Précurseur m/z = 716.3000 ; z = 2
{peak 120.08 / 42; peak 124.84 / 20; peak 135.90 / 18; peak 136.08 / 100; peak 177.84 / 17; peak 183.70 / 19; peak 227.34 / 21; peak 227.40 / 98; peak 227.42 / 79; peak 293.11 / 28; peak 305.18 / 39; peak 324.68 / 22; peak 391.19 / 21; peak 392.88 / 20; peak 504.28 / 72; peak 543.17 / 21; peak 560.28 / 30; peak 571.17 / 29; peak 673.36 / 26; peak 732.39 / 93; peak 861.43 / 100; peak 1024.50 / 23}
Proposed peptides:
- [Gln->pyro-Glu]-QC[Methylthio]FYEDIAQGTK, probability 0.90
PTMs: cyclisation to pyroglutamate on the N-terminus and methylthio (MMTS) blocking on C2
Formula: C62H90N14O21S2
Calculated monoisotopic mass: 1430.5846 Da
Error: +0.6 ppm
Matched intensity: 55%
Precursor neutral mass: 1430.585 Da
Identified fragments:
m/z 120.08: imm. F
m/z 136.08: imm. Y
m/z 305.18: y3
m/z 504.28: y5
m/z 543.17: a4
m/z 571.17: b4
m/z 732.39: y7
m/z 861.43: y8
m/z 1024.50: y9

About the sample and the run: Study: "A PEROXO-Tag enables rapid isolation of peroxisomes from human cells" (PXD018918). The origin of the sample is Homo sapiens. Experimental condition: strain: HEK293T; material: whole-cell lysate; extract: none (whole-cell digest); pool: Control-PEROXO and HA-PEROXO cells combined, high pH fractionated. Proteins were subjected to digestion with trypsin. Acquisition instrument: Q Exactive HF-X.